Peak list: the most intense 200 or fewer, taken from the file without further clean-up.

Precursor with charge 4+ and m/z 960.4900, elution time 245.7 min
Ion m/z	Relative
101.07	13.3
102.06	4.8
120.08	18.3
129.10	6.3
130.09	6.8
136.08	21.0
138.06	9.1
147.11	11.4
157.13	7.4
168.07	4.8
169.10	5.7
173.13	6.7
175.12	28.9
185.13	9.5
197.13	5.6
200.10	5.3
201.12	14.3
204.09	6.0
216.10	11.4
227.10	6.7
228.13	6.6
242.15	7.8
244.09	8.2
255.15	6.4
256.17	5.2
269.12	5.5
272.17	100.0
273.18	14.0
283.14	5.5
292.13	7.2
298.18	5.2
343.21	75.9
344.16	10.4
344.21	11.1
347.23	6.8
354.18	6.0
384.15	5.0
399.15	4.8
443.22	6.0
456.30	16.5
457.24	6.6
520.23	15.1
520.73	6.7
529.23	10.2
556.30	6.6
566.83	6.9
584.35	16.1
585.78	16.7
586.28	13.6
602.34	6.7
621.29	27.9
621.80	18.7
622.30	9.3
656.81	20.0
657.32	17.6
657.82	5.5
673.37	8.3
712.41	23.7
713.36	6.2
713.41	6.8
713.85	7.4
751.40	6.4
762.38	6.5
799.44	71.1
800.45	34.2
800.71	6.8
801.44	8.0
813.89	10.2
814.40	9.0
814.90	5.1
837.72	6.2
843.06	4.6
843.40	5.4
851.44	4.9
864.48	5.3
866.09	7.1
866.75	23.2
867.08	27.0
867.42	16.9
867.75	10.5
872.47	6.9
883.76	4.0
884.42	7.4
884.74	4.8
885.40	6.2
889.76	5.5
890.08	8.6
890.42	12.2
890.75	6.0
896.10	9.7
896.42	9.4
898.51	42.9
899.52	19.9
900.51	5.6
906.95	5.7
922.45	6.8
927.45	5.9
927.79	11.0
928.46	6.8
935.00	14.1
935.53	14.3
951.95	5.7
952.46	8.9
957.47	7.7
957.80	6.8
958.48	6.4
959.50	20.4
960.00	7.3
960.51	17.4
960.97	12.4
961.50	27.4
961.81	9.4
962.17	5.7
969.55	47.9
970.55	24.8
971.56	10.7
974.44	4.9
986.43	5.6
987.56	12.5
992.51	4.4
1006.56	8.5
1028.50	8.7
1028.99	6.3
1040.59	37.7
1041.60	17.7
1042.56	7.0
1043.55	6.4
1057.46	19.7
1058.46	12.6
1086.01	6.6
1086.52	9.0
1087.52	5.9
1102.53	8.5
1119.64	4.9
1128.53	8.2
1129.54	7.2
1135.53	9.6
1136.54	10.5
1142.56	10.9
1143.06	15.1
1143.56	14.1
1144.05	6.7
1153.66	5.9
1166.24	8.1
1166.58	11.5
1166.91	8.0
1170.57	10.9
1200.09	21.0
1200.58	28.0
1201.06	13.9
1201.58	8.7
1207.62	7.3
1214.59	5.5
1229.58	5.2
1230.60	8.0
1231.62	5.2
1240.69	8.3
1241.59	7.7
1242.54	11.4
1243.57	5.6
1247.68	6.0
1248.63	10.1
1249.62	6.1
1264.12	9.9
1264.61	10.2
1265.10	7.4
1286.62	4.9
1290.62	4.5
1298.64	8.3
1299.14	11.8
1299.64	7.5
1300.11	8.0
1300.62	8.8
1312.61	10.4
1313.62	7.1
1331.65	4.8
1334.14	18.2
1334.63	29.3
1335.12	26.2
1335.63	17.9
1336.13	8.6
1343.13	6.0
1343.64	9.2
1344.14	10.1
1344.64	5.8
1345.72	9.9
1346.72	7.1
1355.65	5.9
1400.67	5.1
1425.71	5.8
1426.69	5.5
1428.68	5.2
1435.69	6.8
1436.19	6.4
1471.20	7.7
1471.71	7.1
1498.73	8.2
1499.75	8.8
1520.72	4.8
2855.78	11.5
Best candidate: APGQLEC(cam)ETAIAALNSC(cam)LRDLDQASLAAVSQQLAPR at M+1
Probability correct: 0.55
Competing matches: APGQLEC(cam)ETAIAALNSC(cam)LRDLDQ(deam)ASLAAVSQQLAPR, probability 0.35
The 1 Da shift has two readings: isotope or deamidation.
From protein: Talin-1 (TLN1, Q9Y490); Protein positions: 1655-1690
Marked peaks (first sequence):
101.07  imm(Q)
102.06  imm(E)
157.13  internal-AI-CO
169.10  b2+
173.13  internal-SL-CO
175.12  y1+
185.13  internal-AI
200.10  internal-QA
201.12  internal-SL
216.10  internal-SQ
228.13  internal-LN
242.15  internal-QL
244.09  internal-DQ
255.15  y2-NH3+
256.17  internal-AIA
272.17  y2+
273.18  y2+ isotope
283.14  internal-PGQ
343.21  y3+
344.16  internal-SQQ
344.21  y3+ isotope
354.18  b4+
456.30  y4+
457.24  internal-SQQL
584.35  y5+
712.41  y6+
799.44  y7+
800.45  y7+ isotope
898.51  y8+
899.52  y8+ isotope
969.55  y9+
970.55  y9+ isotope
971.56  y9+ 2nd isotope
986.43  b9+
1028.50  b19++
1028.99  b19++ isotope
1040.59  y10+
1041.60  y10+ isotope
1057.46  b10+
1058.46  b10+ isotope
1086.01  b20++
1086.52  b20++ isotope
1142.56  b21++
1143.06  b21++ isotope
1143.56  b21++ 2nd isotope
1144.05  b21++ 3rd isotope
1153.66  y11+
1200.09  b22++
1240.69  y12+
1241.59  b12+
1264.12  b23++
1264.61  b23++ isotope
1265.10  b23++ 2nd isotope
1290.62  b24-H2O++
1312.61  b13+
1313.62  b13+ isotope
1334.14  b25-H2O++
1334.63  b25-H2O++ isotope
1335.12  b25-H2O++ 2nd isotope
1335.63  b25-H2O++ 3rd isotope
1343.13  b25++
1343.64  b25++ isotope
1344.14  b25++ 2nd isotope
1344.64  b25++ 3rd isotope
1425.71  b14+

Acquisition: Taxon: Homo sapiens. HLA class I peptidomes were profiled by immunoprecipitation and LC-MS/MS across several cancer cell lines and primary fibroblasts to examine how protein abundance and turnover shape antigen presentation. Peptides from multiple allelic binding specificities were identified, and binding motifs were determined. Sample conditions: material: cells; extract: HLA class I bound peptides (immunoprecipitation); fraction: SCX fraction 2. Spectra were acquired by HCD fragmentation.